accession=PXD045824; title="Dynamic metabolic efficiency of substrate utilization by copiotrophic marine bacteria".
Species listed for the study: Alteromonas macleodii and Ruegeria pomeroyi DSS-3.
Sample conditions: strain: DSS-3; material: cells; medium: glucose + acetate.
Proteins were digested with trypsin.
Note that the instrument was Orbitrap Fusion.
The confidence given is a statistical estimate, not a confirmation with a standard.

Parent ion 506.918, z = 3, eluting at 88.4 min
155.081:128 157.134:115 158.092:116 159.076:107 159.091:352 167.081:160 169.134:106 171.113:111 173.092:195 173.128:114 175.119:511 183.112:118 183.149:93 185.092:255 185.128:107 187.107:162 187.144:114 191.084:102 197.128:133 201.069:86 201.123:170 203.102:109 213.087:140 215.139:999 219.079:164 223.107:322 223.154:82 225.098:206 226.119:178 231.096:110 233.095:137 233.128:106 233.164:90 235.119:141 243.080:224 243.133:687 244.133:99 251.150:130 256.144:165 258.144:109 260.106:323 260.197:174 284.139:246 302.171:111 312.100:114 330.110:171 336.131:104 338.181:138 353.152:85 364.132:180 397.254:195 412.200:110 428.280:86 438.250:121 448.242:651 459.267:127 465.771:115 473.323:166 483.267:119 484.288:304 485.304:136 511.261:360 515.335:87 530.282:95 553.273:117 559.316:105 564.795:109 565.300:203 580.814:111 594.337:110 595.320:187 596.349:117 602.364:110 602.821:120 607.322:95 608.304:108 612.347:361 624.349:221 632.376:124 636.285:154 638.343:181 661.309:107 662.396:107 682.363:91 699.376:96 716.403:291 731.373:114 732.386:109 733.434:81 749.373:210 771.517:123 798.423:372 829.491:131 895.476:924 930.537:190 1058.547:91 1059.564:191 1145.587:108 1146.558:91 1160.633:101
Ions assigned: 159.091 = immonium W | 215.139 = a(2) | 243.133 = b(2) | 260.197 = y(2) | 338.181 = internal SHL | 397.254 = y(3) | 412.200 = internal PWQ | 448.242 = y(7) 2+ | 484.288 = y(4) | 594.337 = y(5)-H2O | 595.320 = y(5)-NH3 | 612.347 = y(5) | 636.285 = internal PWQSH | 749.373 = internal PWQSHL | 798.423 = y(6) | 895.476 = y(7) | 1058.547 = y(8)
Best match: LEMSYPWQSHLK
Assignment confidence: 0.99
Mods: none; Theoretical neutral mass: 1517.7337 Da; Intensity explained: 34%; Protein match: Phosphonate monoester hydrolase, putative (SPOA0390, Q5LKJ1); Protein's organism: Ruegeria pomeroyi; Observed mass: 1517.732 Da; Order taken from the database: L1-E2, M3-S4, L11-K12
Probably co-isolated: MQVTETLNEGLKR [z=3] - 175.119 = y(1) | 260.106 = b(2) | 473.323 = y(4) | 602.364 = y(5) | 716.403 = y(6) | 829.491 = y(7) | 930.537 = y(8) | 1160.633 = y(10)